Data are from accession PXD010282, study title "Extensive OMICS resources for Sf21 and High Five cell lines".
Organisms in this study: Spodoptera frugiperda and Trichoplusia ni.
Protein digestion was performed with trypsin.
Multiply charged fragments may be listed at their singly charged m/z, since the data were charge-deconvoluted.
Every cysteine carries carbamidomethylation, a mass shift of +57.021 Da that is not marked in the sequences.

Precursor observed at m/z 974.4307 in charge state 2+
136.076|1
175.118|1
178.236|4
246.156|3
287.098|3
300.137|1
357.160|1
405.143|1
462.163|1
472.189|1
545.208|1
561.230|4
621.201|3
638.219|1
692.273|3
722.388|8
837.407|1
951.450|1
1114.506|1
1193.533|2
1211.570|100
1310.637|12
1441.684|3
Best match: GYDGNMVPYNDAIYEAR, 0.99
Monoisotopic mass: 1946.8469 Da
Precursor error: -0.0 ppm
Bonds covered: 9 of 16
From protein: Hemolin (LOC113507179, A0A7E5WY89)
Residues: 2835-2851
Species: Trichoplusia ni
Order not fixed by the main ion series: G1-N5, A12-E15
Fragment ions: 1211.570 (y10) | 1310.637 (y11) | 722.388 (y6) | 561.230 (int(PYNDA)) | 287.098 (int(DGN)) | 1441.684 (y12) | 621.201 (b6-NH3) | 246.156 (y2) | 638.219 (b6) | 1114.506 (y9) | 837.407 (y7) | 951.450 (y8) | 136.076 (imm(Y)) | 175.118 (y1)